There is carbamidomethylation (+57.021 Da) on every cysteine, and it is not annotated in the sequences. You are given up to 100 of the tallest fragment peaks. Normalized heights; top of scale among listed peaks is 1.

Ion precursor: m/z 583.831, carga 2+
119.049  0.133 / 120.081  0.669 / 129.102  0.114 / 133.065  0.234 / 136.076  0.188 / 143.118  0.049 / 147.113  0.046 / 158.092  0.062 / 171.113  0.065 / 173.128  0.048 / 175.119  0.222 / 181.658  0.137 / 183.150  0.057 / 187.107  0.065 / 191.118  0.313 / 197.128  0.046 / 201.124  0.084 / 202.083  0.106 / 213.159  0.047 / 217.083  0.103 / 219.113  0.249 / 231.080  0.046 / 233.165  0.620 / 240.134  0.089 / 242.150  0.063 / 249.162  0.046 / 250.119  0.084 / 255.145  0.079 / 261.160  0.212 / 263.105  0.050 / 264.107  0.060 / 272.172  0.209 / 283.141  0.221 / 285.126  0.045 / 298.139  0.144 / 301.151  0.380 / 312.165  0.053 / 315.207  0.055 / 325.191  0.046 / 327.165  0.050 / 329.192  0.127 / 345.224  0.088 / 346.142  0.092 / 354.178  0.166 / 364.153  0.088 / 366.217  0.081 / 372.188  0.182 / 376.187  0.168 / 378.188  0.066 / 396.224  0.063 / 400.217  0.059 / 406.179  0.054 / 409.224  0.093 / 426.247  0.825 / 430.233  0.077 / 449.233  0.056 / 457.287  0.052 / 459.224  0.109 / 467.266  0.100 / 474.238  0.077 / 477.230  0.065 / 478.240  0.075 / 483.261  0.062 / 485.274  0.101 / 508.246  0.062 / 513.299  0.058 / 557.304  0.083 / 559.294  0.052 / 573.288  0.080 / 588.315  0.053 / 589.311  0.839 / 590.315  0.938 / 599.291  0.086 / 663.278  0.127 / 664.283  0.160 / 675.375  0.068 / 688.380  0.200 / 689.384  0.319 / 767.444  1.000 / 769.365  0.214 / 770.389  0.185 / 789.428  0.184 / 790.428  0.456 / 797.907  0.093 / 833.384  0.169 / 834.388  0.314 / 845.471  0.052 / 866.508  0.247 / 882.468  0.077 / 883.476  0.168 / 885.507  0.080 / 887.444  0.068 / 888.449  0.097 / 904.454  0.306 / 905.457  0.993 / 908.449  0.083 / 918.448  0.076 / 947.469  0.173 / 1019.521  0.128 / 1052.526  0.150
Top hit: NSVVPLPDAVR [90%]
Mods: none; Chemical formula: C51H87N15O16; Share of listed intensity explained: 15%; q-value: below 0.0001; Protein: Polyprenol-phosphate-mannose--protein mannosyltransferase (pmt, P9WN05); Stretches of unproven order: N1-S2, P5-L6, P7-D8, A9-V10
Fragment ions:
158.092 → y1-NH3+
175.119 → y1+
202.083 → b2+
283.141 → b3-H2O+
301.151 → b3+
345.224 → y3+
400.217 → b4+
557.304 → y5+
767.444 → y7+
866.508 → y8+
Further peaks fit a co-eluting peptide: LFDTVYPPGR/2 at m/z 582.81, with b2+ 261.160, y3+ 329.192, b3+ 376.187, y4+ 426.247, y5+ 589.311, y6+ 688.380, y7+ 789.428, y8+ 904.454

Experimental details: Species: Mycobacterium tuberculosis H37Rv. Enzyme: trypsin. Data were collected on Orbitrap Eclipse.